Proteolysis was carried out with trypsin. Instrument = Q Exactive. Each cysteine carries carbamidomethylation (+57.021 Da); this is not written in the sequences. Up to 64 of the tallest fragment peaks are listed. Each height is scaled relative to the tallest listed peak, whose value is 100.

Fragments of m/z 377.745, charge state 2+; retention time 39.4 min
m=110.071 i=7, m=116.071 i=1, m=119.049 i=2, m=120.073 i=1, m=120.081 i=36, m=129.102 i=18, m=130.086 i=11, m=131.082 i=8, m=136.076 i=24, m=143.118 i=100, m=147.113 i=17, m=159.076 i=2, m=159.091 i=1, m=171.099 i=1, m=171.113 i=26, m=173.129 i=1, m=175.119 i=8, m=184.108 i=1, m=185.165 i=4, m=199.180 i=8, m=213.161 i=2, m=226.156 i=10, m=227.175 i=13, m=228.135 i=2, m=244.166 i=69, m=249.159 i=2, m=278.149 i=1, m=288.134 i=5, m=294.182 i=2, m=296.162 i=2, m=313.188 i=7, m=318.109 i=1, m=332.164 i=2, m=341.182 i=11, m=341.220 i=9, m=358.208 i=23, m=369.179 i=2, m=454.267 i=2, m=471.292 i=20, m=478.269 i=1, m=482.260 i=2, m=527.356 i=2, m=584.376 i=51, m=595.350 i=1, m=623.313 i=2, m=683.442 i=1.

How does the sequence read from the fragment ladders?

Precursor m/z = 377.745, charge = 2+, neutral mass = 753.475 Da.

y ions, from the C-terminus, starting at water plus a proton (19.018):
y1 147.113: +128.095 = K
y2 244.166: +97.053 = P
y3 358.208: +114.042 = N
y4 471.292: +113.084 = L/I
y5 584.376: +113.084 = L/I
y6 683.442: +99.066 = V
What remains between the final y ion and the whole peptide (MH+)? 71.04 = A

Assigned peptide AVLLNPK, theoretical mass 753.475 Da. Telling L from I takes more than these masses.

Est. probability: 99%
Labelled peaks:
- y(1)-H2O, 129.102
- y(1)-NH3, 130.086
- a(2), 143.118
- y(1), 147.113
- b(2), 171.113
- int. VL-CO, 185.165
- int. LL-CO, 199.180
- int. VL, 213.161
- y(2)-H2O, 226.156
- int. LL, 227.175
- int. LN, 228.135
- y(2), 244.166
- y(3)-NH3, 341.182
- int. LLN, 341.220
- y(3), 358.208
- y(4)-NH3, 454.267
- y(4), 471.292
- y(5), 584.376
- y(6), 683.442